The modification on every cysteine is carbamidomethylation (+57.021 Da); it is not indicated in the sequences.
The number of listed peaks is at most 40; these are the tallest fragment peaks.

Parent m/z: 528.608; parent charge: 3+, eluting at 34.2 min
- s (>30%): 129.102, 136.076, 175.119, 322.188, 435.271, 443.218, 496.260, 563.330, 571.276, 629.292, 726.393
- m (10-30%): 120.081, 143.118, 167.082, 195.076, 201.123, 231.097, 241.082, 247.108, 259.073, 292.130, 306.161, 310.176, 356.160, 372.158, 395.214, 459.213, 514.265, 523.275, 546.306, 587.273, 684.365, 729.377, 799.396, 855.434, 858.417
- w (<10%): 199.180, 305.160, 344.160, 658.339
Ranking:
1) VKVEDSAEYQIFR [98%]
Mods: none; Calculated mass: 1582.7991 Da; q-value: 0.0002; Taxon: Psylliodes chrysocephalus; Order taken from the database: V1-V3, E4-S6
Fragment ions: {"120.081": "imm. F", "136.076": "imm. Y", "175.119": "y1", "292.130": "internal YQ", "305.160": "y2-NH3", "322.188": "y2", "435.271": "y3", "546.306": "y4-NH3", "563.330": "y4", "629.292": "y10 2+", "658.339": "b6", "726.393": "y5", "729.377": "b7", "855.434": "y6", "858.417": "b8"}

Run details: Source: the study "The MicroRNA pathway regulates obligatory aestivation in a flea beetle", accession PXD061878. Sampled organism(s): Psylliodes chrysocephalus. Recorded for this sample: material: whole body, adult females (pool of 4). Digestion of the proteins employed trypsin. The mass spectrometer used was Q Exactive, with HCD as the fragmentation method.